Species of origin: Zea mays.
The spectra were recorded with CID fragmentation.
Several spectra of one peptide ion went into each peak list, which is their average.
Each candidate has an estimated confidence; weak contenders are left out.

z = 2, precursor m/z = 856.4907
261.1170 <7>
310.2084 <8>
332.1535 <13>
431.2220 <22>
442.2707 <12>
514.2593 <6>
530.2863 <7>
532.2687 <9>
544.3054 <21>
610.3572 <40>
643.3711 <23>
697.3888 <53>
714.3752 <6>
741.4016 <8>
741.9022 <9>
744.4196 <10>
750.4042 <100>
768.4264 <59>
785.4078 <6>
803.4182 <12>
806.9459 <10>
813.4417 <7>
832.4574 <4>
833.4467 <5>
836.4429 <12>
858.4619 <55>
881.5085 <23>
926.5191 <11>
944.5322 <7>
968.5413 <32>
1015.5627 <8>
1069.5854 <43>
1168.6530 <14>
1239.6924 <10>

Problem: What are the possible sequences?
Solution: VLPYAVTSLASPAPAVR (0.99)

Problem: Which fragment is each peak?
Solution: {"internal PY": 261.12, "b3": 310.21, "internal PYA": 332.15, "internal PYAV": 431.22, "y4": 442.27, "internal PYAVT": 532.27, "b5": 544.31, "y6": 610.36, "b6": 643.37, "y7": 697.39, "y15-H2O^2": 741.40, "y15-H2O^2 isotope": 741.90, "b7": 744.42, "y15^2": 750.40, "y8": 768.43, "y16^2": 806.95, "b8-H2O": 813.44, "y9": 881.51, "b9-H2O": 926.52, "b9": 944.53, "y10": 968.54, "b10": 1015.56, "y11": 1069.59, "y12": 1168.65, "y13": 1239.69}

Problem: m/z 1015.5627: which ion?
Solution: The ion observed at m/z 1015.5627 is b10. It represents the first 10 residues (VLPYAVTSLA), charge 1+.

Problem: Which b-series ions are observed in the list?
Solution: b3, b5, b6, b7, b9 and b10.